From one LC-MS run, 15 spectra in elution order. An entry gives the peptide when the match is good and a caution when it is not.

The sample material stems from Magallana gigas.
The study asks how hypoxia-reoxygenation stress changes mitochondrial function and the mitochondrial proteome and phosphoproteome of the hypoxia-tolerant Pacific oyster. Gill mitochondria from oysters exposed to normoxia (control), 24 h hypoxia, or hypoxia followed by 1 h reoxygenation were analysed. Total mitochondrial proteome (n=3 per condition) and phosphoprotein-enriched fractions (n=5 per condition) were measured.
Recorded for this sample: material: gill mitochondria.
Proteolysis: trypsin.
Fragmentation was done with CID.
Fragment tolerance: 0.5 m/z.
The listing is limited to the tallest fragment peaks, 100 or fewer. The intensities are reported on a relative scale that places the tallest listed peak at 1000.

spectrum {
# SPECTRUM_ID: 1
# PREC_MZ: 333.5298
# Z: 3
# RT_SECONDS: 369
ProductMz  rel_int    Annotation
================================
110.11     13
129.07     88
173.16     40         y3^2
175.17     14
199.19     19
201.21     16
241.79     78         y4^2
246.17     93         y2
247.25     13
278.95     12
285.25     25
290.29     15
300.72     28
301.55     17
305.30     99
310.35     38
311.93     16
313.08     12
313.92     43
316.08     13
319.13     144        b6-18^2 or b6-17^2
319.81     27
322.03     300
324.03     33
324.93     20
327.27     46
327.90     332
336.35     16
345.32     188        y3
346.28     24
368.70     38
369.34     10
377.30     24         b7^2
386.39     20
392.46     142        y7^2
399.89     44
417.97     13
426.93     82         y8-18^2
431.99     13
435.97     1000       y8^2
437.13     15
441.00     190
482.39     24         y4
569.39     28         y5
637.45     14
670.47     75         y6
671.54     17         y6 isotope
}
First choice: KSITSHVAR (0.99)

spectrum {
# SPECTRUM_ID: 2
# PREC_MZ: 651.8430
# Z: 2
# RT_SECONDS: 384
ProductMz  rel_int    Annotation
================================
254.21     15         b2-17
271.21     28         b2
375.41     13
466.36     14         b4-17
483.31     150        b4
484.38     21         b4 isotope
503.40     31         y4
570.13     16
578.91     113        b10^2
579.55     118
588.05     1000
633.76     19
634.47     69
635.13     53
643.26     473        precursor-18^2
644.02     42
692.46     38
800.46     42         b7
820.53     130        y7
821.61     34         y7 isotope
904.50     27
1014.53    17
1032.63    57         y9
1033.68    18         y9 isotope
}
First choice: NRPDSTELSRK (0.99)

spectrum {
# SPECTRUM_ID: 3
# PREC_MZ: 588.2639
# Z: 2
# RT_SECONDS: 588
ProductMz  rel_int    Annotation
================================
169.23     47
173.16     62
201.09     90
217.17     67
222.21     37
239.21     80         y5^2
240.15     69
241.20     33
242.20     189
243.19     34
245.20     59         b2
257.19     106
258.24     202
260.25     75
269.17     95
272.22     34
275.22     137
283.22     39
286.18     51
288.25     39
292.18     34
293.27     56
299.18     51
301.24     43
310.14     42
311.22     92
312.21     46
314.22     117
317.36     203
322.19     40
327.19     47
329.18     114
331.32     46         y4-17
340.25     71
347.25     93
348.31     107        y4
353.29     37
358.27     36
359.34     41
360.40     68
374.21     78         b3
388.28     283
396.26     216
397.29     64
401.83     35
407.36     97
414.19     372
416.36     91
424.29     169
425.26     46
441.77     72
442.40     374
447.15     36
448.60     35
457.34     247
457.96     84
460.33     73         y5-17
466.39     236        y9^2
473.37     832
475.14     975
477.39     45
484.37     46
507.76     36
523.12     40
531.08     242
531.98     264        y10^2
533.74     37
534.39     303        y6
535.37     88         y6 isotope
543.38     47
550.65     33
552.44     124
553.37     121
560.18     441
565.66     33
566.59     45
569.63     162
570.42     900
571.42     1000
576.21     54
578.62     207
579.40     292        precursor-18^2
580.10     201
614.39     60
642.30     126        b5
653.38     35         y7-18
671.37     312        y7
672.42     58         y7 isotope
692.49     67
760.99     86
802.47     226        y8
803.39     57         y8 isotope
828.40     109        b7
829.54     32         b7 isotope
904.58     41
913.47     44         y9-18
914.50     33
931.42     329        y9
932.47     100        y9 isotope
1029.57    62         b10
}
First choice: LMEMHGEGGSK (0.99)

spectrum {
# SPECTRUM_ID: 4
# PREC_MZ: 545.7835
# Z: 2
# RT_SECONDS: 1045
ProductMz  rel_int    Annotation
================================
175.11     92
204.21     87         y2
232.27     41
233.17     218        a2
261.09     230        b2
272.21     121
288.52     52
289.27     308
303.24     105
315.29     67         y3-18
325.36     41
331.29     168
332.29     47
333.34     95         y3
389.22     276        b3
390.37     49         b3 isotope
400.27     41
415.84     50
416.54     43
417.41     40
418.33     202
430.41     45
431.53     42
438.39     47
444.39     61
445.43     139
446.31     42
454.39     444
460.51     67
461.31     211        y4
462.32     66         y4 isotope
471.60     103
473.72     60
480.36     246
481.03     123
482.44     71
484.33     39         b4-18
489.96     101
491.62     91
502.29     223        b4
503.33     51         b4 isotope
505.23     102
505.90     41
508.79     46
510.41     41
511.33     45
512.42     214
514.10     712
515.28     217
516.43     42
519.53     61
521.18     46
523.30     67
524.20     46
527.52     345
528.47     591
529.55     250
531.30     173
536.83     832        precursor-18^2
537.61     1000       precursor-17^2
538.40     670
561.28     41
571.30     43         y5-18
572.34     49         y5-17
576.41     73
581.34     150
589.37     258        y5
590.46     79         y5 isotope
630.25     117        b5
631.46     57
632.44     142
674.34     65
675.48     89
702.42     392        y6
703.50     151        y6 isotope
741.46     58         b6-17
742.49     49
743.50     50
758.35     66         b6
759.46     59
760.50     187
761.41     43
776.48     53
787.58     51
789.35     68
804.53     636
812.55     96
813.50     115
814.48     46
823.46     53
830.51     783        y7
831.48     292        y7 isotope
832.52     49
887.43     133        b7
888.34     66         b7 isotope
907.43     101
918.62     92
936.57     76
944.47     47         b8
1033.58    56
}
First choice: M[+15.9949]IQLQQEGK (0.99)

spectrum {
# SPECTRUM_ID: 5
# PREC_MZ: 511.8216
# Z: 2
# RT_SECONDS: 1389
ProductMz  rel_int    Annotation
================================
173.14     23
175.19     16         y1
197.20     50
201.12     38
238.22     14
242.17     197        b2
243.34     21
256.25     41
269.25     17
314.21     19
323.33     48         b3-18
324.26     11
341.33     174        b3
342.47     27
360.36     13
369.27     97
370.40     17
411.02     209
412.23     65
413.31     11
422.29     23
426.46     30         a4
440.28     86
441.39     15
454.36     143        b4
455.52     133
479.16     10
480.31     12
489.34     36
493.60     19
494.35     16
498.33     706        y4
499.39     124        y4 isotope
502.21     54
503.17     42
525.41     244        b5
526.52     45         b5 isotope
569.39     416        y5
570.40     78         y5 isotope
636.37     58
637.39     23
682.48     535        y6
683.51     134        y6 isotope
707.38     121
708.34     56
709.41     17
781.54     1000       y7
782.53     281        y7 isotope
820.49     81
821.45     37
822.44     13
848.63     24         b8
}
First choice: IKVIAPPER (0.99)

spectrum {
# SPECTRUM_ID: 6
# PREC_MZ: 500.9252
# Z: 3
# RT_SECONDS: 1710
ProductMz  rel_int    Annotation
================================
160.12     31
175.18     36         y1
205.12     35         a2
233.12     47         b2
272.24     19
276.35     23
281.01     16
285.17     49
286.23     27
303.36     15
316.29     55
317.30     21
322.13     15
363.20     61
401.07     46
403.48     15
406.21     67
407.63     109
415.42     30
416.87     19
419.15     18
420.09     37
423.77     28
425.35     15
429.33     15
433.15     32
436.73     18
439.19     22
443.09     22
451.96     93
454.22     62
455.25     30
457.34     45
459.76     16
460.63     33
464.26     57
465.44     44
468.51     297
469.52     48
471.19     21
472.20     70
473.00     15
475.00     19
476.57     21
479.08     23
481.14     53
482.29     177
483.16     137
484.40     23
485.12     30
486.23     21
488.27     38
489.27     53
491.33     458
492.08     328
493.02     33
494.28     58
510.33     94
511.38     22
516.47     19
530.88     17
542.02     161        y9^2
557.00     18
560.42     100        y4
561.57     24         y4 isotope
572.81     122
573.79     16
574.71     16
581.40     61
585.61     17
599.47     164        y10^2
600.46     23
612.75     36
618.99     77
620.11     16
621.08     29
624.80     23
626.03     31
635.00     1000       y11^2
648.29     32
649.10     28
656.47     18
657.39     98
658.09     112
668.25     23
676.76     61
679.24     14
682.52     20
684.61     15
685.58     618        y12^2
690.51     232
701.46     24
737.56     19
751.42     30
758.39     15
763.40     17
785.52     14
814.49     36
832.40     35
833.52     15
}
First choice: MTADGRLPVEQQR (0.98)

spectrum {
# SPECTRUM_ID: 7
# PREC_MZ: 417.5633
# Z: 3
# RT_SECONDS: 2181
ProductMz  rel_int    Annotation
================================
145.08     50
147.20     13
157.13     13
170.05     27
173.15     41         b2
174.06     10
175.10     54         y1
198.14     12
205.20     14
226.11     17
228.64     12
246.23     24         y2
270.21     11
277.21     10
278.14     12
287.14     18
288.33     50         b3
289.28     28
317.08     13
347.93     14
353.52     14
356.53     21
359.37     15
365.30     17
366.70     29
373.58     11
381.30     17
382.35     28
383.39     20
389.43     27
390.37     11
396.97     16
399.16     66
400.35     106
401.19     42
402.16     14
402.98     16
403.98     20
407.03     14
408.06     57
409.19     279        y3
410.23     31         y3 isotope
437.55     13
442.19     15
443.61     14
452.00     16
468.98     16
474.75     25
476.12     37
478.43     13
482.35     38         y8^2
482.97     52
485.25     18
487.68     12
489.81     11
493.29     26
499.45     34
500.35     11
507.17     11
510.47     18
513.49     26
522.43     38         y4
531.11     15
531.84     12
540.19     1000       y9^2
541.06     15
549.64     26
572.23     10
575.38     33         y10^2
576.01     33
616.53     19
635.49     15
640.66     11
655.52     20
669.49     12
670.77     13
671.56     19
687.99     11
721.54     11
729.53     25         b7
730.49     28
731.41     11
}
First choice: TADAKELLYAR (0.99)

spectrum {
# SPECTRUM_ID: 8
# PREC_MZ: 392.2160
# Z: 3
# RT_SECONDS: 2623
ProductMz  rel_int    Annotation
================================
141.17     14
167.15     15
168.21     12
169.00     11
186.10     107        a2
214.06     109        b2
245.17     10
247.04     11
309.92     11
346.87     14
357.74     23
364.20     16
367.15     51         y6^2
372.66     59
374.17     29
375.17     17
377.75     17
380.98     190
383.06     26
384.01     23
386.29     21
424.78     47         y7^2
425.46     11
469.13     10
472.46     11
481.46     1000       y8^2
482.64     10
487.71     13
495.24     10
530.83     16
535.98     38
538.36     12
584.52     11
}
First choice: NVIDELSKEK (0.90)

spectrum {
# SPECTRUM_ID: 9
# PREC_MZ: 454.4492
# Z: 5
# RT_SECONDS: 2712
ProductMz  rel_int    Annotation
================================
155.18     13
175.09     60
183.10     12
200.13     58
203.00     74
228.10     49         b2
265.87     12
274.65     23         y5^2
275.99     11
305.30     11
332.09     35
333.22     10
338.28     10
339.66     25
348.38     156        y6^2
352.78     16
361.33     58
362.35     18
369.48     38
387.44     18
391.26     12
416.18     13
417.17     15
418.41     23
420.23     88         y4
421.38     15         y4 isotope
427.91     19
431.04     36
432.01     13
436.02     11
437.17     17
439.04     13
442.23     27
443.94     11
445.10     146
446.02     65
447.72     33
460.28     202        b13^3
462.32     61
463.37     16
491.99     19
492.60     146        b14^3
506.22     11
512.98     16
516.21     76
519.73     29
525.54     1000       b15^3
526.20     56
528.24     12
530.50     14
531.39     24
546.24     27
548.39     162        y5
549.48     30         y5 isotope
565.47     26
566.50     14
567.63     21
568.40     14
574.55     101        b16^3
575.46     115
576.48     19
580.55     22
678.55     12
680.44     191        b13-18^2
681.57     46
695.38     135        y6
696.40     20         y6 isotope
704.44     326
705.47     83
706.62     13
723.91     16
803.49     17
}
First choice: KVLGHFNDIGKAPPVFQDASK (0.99)

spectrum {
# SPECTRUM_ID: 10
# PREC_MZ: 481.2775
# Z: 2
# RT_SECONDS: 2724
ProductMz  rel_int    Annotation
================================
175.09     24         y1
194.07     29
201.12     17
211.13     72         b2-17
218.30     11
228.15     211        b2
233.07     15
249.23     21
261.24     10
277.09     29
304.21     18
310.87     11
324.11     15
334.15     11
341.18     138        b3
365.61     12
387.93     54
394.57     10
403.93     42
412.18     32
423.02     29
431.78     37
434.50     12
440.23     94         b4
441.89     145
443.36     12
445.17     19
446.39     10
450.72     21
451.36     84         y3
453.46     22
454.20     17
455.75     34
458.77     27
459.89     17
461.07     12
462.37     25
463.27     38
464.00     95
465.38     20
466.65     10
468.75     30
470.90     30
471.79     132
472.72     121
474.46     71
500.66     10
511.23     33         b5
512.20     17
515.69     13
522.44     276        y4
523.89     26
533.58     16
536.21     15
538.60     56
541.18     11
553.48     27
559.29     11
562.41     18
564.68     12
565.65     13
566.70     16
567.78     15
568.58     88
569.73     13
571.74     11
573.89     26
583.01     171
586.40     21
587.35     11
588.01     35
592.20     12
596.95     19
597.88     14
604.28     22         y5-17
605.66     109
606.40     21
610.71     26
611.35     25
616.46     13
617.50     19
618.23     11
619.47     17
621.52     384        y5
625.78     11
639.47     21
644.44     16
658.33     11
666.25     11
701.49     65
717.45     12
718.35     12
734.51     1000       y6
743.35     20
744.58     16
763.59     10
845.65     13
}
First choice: VQLVAFER (0.99)

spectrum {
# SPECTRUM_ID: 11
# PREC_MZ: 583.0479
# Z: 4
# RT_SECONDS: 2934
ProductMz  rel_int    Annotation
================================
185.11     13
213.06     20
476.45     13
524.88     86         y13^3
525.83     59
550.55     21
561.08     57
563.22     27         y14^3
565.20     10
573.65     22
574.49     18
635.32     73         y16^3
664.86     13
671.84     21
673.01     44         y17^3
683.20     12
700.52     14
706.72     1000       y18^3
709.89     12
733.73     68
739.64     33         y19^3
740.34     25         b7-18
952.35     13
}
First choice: IVTITDDDKYTLPHDDAQLR (0.90)

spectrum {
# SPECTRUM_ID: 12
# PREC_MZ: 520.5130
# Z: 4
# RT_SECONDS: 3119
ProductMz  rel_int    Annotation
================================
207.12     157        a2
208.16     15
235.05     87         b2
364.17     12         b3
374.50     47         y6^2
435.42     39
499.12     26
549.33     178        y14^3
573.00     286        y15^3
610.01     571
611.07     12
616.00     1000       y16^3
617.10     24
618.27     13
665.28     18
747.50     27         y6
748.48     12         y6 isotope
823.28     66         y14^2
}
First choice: SFEAPEDEKDIAPFDLKK (0.60)

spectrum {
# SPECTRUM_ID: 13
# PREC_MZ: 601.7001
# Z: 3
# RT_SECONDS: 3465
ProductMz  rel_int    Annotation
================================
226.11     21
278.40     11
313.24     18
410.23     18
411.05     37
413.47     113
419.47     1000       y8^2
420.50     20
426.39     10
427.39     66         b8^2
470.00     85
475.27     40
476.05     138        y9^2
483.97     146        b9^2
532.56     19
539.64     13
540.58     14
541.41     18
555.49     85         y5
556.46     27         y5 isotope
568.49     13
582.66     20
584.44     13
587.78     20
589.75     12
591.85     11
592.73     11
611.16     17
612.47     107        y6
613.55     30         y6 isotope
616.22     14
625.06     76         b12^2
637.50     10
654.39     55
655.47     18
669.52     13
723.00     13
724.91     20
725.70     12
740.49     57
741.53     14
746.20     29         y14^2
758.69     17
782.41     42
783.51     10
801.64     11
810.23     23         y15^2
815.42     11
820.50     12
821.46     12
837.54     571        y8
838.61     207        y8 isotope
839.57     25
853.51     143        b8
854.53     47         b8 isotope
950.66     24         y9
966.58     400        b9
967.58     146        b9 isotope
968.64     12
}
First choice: ALKLGQEILPQGPVALR (0.99)

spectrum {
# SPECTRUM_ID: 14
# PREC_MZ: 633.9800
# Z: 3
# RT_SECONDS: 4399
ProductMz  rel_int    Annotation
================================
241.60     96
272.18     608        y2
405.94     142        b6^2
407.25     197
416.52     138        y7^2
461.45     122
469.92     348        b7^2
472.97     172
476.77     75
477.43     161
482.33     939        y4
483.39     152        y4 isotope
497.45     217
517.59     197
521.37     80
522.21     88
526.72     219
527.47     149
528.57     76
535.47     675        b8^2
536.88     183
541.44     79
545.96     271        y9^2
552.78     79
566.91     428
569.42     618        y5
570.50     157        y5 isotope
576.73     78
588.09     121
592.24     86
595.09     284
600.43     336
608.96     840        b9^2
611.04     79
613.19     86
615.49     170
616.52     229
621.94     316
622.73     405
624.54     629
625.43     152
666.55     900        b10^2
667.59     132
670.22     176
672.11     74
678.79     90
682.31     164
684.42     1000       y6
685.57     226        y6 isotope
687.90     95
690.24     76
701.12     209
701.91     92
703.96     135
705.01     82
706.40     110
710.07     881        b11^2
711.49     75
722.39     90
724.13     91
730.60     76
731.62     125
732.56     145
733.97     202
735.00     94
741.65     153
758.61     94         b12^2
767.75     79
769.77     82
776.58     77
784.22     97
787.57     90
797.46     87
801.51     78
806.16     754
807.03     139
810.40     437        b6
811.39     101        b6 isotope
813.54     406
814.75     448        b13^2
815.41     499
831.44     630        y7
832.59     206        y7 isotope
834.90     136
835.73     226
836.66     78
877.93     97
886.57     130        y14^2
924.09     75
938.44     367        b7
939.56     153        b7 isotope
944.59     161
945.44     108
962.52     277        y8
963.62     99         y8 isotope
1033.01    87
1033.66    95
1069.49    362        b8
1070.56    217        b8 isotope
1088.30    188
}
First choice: KYNAFWQMFDSPIPR (0.99)

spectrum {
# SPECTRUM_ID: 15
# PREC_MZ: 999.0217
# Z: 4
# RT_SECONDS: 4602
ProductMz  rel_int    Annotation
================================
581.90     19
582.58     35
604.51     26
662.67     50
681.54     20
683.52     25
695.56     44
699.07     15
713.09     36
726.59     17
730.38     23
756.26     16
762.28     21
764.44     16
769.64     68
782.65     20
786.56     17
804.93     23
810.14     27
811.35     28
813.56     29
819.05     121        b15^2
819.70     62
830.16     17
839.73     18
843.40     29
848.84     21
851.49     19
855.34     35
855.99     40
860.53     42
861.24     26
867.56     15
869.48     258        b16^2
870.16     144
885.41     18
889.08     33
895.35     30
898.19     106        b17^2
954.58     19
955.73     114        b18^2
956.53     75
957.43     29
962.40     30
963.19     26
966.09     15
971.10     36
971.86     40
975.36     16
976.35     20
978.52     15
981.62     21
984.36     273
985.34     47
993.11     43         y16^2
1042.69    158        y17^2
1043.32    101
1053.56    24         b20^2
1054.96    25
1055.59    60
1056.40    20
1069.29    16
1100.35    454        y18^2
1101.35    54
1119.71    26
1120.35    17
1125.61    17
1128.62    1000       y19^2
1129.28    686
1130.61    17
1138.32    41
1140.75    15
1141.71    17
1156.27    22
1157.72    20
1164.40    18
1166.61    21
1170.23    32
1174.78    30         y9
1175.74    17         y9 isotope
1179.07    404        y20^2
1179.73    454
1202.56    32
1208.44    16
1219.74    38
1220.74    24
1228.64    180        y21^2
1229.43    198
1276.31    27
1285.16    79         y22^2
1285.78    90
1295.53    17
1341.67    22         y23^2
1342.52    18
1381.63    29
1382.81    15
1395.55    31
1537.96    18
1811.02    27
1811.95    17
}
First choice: GGKEPLPEGLFWLLVTGDVPTQQQVEAITREWNER (0.99)